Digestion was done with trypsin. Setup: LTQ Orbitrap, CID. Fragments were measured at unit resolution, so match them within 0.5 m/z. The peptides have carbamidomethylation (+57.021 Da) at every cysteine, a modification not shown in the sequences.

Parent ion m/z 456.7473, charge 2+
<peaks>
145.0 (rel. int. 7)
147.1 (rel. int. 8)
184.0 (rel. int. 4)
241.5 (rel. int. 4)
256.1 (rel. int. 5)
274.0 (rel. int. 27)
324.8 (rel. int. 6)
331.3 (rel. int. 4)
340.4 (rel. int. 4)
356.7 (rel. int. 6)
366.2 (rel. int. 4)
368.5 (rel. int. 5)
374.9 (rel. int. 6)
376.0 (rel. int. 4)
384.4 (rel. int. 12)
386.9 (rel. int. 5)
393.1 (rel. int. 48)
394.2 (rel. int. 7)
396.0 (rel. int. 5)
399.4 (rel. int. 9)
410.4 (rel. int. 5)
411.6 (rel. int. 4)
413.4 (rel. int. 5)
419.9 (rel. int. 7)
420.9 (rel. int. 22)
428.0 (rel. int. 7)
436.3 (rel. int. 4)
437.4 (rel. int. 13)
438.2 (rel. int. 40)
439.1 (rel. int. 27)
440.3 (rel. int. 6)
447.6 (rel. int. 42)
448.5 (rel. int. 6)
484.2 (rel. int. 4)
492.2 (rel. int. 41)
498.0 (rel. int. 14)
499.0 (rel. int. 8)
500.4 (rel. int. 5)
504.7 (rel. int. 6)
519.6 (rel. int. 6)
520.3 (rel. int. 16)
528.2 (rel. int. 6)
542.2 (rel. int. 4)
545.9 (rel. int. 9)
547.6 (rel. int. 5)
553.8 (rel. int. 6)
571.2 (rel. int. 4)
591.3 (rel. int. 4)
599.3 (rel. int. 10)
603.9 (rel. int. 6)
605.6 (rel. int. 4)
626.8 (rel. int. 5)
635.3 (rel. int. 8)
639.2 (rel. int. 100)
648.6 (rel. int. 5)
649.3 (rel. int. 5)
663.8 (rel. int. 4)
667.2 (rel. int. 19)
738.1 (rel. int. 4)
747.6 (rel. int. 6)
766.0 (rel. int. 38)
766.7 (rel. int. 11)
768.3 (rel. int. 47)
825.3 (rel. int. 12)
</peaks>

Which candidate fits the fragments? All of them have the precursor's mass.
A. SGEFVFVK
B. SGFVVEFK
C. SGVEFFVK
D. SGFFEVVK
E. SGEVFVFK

It is A, SGEFVFVK. Count of matched b and y ions: 14 for A, 7 for B, 10 for C, 9 for D and 11 for E.

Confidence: confident, 99%
Marked peaks: y1 at 147.1, y3 at 393.1, y4 at 492.2, y5 at 639.2, y6 at 768.3, y7 at 825.3, b2 at 145.0, b3 at 274.0, b4 at 420.9, b6 at 667.2, b3-H2O at 256.1, prec-H2O 2+ at 447.6, y3 isotope at 394.2